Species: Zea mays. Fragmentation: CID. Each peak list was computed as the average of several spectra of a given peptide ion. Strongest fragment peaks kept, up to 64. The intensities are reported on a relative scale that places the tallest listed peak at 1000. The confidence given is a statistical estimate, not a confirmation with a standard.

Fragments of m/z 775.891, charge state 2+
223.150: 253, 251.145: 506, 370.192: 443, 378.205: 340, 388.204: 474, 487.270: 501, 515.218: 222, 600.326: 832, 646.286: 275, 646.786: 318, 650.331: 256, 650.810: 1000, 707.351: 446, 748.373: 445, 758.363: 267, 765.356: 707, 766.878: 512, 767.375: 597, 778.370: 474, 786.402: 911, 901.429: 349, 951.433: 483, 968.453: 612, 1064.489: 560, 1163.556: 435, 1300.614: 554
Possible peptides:
  HLHVYDWPGGELK	firm, 99%
Calculated monoisotopic mass: 1549.7678 Da; Intensity explained: 83%; Backbone bonds with an ion: 8 of 12
Annotated peaks:
223.150: 253 <a2>, 251.145: 506 <b2>, 370.192: 443 <b3-18>, 378.205: 340 <n/a>, 388.204: 474 <b3>, 487.270: 501 <b4>, 515.218: 222 <HVYD internal>, 600.326: 832 <y6>, 646.286: 275 <b11^2>, 646.786: 318 <b11^2 iso1>, 650.331: 256 <b5>, 650.810: 1000 <y11^2>, 707.351: 446 <y12^2>, 748.373: 445 <n/a>, 758.363: 267 <n/a>, 765.356: 707 <b6>, 766.878: 512 <prec-18^2>, 767.375: 597 <prec-18^2 iso1>, 778.370: 474 <n/a>, 786.402: 911 <y7>, 901.429: 349 <y8>, 951.433: 483 <b7>, 968.453: 612 <n/a>, 1064.489: 560 <y9>, 1163.556: 435 <y10>, 1300.614: 554 <y11>